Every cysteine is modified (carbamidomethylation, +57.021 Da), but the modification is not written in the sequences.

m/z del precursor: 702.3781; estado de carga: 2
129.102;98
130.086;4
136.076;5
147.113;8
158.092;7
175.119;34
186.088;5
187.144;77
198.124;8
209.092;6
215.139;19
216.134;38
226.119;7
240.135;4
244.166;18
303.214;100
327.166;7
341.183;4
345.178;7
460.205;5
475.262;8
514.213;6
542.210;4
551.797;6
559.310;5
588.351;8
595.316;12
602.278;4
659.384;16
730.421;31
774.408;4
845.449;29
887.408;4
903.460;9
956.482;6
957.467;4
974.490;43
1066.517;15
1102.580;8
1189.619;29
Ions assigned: 158.092 (y1-NH3); 175.119 (y1); 187.144 (a2); 198.124 (int(SK-H2O)); 215.139 (b2); 216.134 (int(SK)); 303.214 (y2); 327.166 (int(SKE-H2O)); 345.178 (int(SKE)); 460.205 (int(SKED)); 475.262 (y4); 551.797 (y10++); 559.310 (b5); 588.351 (y5); 595.316 (y11++); 659.384 (y6); 730.421 (y7); 845.449 (y8); 956.482 (y9-H2O); 957.467 (y9-NH3); 974.490 (y9); 1102.580 (y10); 1189.619 (y11)
Candidates, best first:
1) TISKEDAALGDKR | 0.99
Modifications: none
Calculated monoisotopic mass: 1402.7416 Da
Precursor error: +0.0 ppm
Bonds covered: 10 of 12
Protein's organism: Treponema denticola
Observed mass: 1402.742 Da

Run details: The sample material stems from Treponema denticola ATCC 35405. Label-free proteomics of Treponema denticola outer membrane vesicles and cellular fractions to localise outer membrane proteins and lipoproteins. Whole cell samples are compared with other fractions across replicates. Conditions of this sample: strain: ATCC 35405. The proteins were cleaved with trypsin. MS used: Q Exactive.